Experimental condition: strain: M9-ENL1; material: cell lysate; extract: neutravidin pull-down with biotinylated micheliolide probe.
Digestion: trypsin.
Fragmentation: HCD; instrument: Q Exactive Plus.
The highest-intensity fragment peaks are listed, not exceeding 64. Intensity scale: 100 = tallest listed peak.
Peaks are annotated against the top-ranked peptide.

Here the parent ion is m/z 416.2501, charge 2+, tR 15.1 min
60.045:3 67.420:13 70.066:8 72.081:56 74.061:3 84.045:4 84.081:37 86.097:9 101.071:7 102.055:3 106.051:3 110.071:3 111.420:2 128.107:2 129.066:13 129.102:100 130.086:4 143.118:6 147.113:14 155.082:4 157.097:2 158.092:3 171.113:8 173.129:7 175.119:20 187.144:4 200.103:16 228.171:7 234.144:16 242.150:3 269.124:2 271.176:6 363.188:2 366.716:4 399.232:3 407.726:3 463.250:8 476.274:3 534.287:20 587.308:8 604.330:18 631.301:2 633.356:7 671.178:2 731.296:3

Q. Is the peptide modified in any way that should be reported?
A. No.

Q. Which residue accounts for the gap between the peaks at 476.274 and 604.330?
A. Gap: 128.056 | Match: glutamine (Q) | Residue mass: 128.059

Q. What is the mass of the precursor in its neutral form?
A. Taking the proton mass 1.00728 off the m/z and then multiplying by 2 gives 830.486 Da.

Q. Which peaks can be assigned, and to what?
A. 147.113 y1 | 234.144 y2 | 363.188 y3 | 476.274 y4 | 604.330 y5 | 366.716 y6^2+ | 228.171 b2 | 129.102 y1-H2O | 130.086 y1-NH3 | 587.308 y5-NH3 | 60.045 imm(S) | 72.081 imm(V) | 84.045 imm(E-H2O) | 84.081 imm(K-NH3) | 86.097 imm(L/I) | 101.071 imm(Q) | 102.055 imm(E)

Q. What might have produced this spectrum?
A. VKQIESK
Conf.: fairly high, 90%